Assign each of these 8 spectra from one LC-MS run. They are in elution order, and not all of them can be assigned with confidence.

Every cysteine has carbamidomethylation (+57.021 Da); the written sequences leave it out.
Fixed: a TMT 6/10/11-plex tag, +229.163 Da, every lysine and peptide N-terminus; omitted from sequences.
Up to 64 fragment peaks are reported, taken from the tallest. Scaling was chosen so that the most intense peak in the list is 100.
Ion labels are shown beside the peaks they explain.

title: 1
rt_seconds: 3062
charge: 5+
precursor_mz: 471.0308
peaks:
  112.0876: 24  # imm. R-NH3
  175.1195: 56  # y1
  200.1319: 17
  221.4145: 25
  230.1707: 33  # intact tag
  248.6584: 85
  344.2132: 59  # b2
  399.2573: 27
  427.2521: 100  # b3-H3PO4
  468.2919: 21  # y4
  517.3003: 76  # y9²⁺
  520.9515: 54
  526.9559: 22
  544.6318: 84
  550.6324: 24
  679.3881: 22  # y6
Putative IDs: {"GGT(ph)PAGSTRGS(ph)PTRPNPPVR": "medium, 75%", "GGT(ph)PAGS(ph)TRGSPTRPNPPVR": "very low, 10%", "GGT(ph)PAGST(ph)RGSPTRPNPPVR": "very low, 5%"}
Positional isomers that this scan does not fully resolve.

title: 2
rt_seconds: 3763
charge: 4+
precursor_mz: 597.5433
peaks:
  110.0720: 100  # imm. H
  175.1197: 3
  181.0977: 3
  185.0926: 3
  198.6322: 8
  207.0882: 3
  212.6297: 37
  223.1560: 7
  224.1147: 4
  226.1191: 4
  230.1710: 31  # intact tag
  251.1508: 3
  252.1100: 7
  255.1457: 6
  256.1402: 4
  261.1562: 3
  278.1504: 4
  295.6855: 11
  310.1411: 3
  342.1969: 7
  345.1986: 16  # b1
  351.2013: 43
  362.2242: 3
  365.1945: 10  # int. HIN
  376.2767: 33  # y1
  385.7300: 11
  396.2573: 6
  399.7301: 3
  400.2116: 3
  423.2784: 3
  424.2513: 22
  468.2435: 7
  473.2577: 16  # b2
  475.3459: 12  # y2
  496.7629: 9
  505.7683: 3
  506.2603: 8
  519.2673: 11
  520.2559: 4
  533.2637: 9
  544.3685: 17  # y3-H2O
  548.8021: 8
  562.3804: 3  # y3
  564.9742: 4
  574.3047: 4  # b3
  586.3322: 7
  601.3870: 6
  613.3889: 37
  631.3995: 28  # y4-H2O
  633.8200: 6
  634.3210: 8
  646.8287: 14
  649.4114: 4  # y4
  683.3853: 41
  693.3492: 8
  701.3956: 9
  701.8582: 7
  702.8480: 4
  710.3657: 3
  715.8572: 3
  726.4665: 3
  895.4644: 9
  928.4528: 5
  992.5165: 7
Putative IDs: {"DQTT(ph)S(ph)TTHINHISSVK": "very low, 10%", "DQTT(ph)STT(ph)HINHISSVK": "very low, 10%", "DQTTS(ph)TT(ph)HINHISSVK": "very low, 10%", "DQTT(ph)ST(ph)THINHISSVK": "very low, 10%"}
Positional isomers that this scan does not fully resolve.

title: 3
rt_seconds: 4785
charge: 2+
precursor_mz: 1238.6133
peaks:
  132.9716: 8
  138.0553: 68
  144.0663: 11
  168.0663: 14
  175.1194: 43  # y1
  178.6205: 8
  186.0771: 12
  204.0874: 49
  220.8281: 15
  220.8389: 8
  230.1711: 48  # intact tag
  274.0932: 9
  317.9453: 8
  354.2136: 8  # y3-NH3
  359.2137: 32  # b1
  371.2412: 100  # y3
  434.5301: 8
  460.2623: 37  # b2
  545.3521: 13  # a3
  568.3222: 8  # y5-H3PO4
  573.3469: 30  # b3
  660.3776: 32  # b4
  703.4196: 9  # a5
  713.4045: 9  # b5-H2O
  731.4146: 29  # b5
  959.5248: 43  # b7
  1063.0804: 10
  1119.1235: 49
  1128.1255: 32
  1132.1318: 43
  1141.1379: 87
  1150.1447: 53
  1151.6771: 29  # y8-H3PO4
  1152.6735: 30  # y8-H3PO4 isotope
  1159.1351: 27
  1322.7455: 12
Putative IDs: {"ETISAIDTS(ph)PKENT(ph)PVR": "fairly high, 90%", "ETISAIDT(ph)SPKENT(ph)PVR": "very low, 10%"}
Positional isomers that this scan does not fully resolve.
Elemental formula: C94[13C]8H174N24[15N]2O40P2
Theoretical neutral mass: 2475.2065 Da
Mass error: +2.2 ppm
Backbone bonds with an ion: 8 of 16

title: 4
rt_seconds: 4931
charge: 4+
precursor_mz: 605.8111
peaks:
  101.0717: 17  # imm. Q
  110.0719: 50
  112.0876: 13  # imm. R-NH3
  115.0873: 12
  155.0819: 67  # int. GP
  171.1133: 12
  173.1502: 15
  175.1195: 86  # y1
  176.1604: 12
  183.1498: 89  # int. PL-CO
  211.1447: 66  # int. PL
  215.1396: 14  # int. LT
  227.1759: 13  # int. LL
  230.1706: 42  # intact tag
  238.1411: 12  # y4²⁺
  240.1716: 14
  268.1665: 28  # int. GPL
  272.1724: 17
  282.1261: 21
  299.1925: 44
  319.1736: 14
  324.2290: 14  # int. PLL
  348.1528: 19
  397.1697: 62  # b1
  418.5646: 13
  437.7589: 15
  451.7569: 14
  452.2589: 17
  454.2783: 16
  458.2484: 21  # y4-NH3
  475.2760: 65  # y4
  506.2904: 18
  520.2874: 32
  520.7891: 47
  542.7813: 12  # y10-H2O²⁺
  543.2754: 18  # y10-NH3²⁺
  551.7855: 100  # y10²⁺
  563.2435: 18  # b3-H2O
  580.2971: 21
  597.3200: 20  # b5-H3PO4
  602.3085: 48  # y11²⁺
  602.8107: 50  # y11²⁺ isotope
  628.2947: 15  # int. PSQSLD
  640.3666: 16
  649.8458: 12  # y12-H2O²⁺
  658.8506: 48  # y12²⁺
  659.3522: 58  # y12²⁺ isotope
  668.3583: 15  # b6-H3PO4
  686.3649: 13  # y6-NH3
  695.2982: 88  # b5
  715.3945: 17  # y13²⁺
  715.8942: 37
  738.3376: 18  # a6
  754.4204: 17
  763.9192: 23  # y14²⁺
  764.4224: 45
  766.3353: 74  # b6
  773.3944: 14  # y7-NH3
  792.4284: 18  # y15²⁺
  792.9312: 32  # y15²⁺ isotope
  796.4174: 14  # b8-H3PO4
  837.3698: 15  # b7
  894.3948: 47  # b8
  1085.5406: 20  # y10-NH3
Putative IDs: {"S(ph)PSGGAAGPLLTPSQSLDGSRR": "high, 99%"}
Elemental formula: C95[13C]4H168N30[15N]O37P
Theoretical neutral mass: 2419.2060 Da
Mass error: +3.9 ppm
Backbone bonds with an ion: 11 of 21
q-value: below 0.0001

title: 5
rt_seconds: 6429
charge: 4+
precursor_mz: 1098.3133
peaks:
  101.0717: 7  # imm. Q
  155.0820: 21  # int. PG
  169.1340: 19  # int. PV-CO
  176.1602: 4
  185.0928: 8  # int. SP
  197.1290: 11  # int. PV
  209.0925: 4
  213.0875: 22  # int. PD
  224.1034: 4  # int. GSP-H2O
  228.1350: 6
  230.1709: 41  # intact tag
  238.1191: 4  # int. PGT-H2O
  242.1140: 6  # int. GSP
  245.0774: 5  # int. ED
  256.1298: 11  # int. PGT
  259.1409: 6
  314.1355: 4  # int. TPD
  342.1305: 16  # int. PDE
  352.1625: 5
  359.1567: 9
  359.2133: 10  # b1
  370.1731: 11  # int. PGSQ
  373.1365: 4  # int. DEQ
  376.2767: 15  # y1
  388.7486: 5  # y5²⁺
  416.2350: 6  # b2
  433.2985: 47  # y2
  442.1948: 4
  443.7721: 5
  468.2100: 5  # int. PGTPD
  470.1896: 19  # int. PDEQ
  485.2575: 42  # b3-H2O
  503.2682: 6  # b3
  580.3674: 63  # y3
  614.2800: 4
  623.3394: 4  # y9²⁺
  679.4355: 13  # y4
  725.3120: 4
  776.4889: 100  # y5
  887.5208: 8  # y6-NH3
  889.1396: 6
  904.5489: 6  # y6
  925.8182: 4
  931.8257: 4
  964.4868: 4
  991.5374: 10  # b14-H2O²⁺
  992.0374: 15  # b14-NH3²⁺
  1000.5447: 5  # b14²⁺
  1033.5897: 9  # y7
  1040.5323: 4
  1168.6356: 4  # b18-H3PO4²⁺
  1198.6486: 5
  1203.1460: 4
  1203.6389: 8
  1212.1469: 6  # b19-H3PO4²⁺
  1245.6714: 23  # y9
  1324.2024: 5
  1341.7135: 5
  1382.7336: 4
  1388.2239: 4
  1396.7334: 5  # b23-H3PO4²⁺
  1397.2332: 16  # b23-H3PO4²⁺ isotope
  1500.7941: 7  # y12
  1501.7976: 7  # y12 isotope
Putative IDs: {"EGSPLKEESLAREDS(ph)PLGSPGSQPGTPDEQPVFGK": "very low, 30%", "EGSPLKEES(ph)LAREDSPLGSPGSQPGTPDEQPVFGK": "very low, 30%", "EGS(ph)PLKEESLAREDSPLGSPGSQPGTPDEQPVFGK": "very low, 25%", "EGSPLKEESLAREDSPLGS(ph)PGSQPGTPDEQPVFGK": "very low, 5%"}
Positional isomers that this scan does not fully resolve.

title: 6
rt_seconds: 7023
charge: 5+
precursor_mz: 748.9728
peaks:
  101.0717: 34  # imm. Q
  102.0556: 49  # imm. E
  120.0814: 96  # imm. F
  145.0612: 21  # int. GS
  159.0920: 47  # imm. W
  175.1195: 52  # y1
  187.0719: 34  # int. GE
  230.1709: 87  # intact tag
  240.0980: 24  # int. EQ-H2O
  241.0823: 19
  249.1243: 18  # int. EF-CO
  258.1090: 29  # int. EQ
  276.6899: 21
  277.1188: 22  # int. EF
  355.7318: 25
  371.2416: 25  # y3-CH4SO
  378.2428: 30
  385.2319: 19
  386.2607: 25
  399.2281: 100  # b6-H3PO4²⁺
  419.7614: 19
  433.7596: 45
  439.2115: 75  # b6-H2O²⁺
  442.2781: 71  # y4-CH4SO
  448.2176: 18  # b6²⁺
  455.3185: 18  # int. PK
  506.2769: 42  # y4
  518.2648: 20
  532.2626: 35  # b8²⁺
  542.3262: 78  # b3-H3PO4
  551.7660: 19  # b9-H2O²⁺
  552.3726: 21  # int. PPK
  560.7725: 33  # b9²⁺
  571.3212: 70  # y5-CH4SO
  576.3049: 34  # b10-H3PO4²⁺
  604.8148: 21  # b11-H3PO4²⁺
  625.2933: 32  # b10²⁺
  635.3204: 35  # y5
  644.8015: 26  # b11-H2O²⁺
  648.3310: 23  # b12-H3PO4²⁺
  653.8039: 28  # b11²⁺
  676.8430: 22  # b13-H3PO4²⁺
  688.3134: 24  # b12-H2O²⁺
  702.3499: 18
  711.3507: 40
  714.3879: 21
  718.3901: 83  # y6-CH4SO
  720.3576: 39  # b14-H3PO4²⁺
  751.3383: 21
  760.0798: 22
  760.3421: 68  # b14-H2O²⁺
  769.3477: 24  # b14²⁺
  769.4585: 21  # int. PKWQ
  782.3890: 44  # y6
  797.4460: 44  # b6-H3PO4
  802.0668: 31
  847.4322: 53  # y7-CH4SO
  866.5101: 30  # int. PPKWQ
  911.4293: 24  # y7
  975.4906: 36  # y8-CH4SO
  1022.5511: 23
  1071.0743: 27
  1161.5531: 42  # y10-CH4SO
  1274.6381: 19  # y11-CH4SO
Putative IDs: {"SRS(ph)PGTPAGEGSGSPPKWQIGEQEFEALM(ox)R": "low, 55%", "SRSPGT(ph)PAGEGSGSPPKWQIGEQEFEALM(ox)R": "very low, 25%", "S(ph)RSPGTPAGEGSGSPPKWQIGEQEFEALM(ox)R": "very low, 10%"}
Positional isomers that this scan does not fully resolve.

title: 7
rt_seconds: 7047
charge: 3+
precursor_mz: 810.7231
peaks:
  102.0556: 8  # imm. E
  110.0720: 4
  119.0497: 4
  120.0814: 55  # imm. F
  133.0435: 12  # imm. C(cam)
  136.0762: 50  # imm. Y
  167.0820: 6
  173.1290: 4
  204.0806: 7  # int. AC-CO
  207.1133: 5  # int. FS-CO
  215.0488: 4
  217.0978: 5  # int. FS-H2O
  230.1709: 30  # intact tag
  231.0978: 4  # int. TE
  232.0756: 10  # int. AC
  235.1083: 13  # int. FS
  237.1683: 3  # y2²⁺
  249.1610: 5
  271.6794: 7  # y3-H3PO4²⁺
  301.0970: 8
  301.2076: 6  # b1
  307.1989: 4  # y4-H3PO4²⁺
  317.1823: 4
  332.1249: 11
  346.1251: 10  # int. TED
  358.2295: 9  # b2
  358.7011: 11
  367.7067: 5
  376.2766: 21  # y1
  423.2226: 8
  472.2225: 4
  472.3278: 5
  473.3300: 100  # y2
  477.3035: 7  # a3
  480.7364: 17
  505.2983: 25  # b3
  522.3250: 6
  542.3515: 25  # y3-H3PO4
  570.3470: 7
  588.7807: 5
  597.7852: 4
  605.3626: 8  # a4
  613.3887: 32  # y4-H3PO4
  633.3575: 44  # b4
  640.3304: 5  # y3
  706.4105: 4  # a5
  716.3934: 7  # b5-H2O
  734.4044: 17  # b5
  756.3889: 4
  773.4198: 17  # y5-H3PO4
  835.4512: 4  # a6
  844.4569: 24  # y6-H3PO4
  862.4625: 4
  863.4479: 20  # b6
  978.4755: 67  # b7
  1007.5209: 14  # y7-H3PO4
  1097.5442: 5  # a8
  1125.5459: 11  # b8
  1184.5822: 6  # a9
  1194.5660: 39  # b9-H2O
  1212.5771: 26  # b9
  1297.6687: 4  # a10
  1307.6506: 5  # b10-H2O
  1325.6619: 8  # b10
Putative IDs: {"AGFQTEDFSLYACAS(ph)PK": "high, 99%"}
Elemental formula: C100[13C]8H163N22[15N]2O35PS
Theoretical neutral mass: 2429.1380 Da
Mass error: +3.9 ppm
Backbone bonds with an ion: 13 of 16
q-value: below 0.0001

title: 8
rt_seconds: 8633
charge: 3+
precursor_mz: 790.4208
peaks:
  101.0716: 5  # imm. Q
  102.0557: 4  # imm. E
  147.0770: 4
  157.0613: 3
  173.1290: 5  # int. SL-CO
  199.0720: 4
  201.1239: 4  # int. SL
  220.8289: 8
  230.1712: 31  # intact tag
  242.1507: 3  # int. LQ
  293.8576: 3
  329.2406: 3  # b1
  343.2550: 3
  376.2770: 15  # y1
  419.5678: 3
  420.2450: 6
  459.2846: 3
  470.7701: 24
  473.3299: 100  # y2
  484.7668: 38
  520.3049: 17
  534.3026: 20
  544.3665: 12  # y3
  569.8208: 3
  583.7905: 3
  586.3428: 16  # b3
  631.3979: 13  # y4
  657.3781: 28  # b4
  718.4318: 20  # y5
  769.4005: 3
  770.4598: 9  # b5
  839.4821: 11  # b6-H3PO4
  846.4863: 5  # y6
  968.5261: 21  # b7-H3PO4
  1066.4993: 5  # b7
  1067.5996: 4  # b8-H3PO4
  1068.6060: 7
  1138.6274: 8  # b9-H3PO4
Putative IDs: {"VEQALS(ph)EVASSLQSSAPK": "high, 99%"}
Elemental formula: C93[13C]8H172N23[15N]2O37P
Theoretical neutral mass: 2368.2293 Da
Mass error: +4.8 ppm
Backbone bonds with an ion: 11 of 17
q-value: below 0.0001

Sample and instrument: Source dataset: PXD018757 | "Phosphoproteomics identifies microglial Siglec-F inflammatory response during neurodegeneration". Organism of origin: Mus musculus. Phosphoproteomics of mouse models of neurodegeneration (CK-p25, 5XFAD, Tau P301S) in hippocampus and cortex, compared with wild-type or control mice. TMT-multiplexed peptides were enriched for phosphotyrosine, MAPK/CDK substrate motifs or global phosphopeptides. Experimental condition: method: TMT labelled, phosphopeptide enrichment, LC-MS/MS. Enzyme: trypsin. Spectra were acquired by HCD fragmentation.